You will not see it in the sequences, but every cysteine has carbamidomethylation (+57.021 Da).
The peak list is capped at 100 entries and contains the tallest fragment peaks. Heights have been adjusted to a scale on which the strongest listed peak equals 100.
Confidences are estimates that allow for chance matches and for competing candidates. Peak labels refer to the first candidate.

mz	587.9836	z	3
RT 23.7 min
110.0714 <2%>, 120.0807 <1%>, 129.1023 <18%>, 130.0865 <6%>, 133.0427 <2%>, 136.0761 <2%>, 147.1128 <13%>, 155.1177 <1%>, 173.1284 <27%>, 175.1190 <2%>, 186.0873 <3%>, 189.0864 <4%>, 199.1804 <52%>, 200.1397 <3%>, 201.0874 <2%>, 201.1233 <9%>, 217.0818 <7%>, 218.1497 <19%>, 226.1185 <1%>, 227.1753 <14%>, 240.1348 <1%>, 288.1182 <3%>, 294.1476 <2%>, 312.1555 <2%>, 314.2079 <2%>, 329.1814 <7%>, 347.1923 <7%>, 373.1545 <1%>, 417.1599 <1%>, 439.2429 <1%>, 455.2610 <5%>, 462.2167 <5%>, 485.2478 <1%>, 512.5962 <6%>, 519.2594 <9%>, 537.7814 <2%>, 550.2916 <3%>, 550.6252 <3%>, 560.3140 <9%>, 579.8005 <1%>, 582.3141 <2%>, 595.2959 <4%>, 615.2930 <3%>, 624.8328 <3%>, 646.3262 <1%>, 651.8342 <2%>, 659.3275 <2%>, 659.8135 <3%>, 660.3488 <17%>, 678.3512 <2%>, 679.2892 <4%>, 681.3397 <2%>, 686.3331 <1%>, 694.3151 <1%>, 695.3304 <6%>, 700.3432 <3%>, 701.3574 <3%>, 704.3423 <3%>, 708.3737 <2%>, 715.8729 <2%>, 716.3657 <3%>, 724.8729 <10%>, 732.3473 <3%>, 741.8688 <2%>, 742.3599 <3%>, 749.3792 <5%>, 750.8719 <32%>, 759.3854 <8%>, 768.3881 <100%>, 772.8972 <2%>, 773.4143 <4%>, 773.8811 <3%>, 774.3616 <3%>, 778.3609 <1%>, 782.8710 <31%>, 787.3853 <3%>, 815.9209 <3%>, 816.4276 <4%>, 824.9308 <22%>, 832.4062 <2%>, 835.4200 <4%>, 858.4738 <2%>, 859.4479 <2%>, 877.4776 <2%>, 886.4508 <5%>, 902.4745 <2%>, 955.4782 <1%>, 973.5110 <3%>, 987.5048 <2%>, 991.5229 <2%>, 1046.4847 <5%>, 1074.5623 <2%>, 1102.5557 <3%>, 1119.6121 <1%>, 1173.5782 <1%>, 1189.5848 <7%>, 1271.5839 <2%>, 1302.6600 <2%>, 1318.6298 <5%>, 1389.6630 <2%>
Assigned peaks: y1 +K at 147.1128 | y2 +A at 218.1497 | y3 +E at 347.1923 | y4 +D at 462.2167 | y7 +PYI at 835.4200 | y8 +R at 991.5229 | y9 +K at 1119.6121 | y9 2+ at 560.3140 | y10 2+ +E at 624.8328 | y11 2+ +A at 660.3488 | y12 2+ +E at 724.8729 | y13 2+ +S at 768.3881 | y13 3+ at 512.5962 | y14 2+ +L at 824.9308 | y14 3+ at 550.2916 | b2 +LL at 227.1753 | b3 +S at 314.2079 | b12 2+ at 708.3737 | b13 2+ +E at 772.8972 | y1-H2O at 129.1023 | y1-NH3 at 130.0865 | y2-H2O at 200.1397 | y2-NH3 at 201.1233 | y3-H2O at 329.1814 | y8-H2O at 973.5110 | y11-NH3 at 1302.6600 | y11-NH3 2+ at 651.8342 | y12-H2O 2+ at 715.8729 | y12-NH3 2+ at 716.3657 | y13-H2O 2+ at 759.3854 | y14-H2O 2+ at 815.9209 | b8-H2O 2+ at 455.2610 | a2 at 199.1804 | p-NH3 3+ at 582.3141 | internal SE-CO at 189.0864 | internal EA at 201.0874 | internal SE at 217.0818 | internal SEA at 288.1182 | internal SEAE at 417.1599 | Imm-Y at 136.0761 | y14 3+ isotope at 550.6252 | y14-H2O 2+ isotope at 816.4276
Putative peptide: LLSEAEKRPYIDEAK
Confidence: 0.99
Mods: none
Formula: C78H128N20O26
Calculated monoisotopic mass: 1760.9309 Da
Mass error: -1.1 ppm
Bonds covered: 12 of 14
Observed mass: 1760.929 Da
Order taken from the database: P9-I11

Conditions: The sample: run type: standard. Fragmentation by HCD. Material: synthetic peptides.